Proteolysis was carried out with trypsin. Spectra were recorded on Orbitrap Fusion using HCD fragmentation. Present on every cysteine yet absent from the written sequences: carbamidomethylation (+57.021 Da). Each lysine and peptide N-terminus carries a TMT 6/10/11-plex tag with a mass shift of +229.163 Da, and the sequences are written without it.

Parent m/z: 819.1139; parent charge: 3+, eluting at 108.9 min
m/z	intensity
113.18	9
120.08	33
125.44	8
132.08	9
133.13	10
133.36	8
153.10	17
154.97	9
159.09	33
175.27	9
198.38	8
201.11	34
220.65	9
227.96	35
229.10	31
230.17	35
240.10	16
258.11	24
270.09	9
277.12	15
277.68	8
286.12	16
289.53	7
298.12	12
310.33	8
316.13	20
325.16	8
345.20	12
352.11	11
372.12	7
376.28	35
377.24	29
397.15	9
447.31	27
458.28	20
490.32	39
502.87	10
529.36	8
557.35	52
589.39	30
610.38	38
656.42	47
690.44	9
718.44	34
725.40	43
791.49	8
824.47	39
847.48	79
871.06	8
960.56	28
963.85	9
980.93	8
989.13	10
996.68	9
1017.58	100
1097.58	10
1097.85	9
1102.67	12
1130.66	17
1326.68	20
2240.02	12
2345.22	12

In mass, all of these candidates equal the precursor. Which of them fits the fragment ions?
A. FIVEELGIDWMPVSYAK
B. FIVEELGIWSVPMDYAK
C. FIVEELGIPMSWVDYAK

Answer C: FIVEELGIPMSWVDYAK. Matches among the b and y ions: 11 for A, 12 for B and 14 for C.

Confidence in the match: near certain, 99%
Fragment annotation: 120.08 = immonium F, 159.09 = immonium W, 201.11 = internal-PM-CO, 229.10 = internal-PM, 230.17 = intact tag, 298.12 = internal-PMS-H2O, 316.13 = internal-PMS, 376.28 = y1, 377.24 = b1, 447.31 = y2, 490.32 = b2, 589.39 = b3, 610.38 = y3, 690.44 = a4, 718.44 = b4, 725.40 = y4, 824.47 = y5, 847.48 = b5, 960.56 = b6, 1017.58 = b7, 1097.58 = y7, 1102.67 = a8, 1130.66 = b8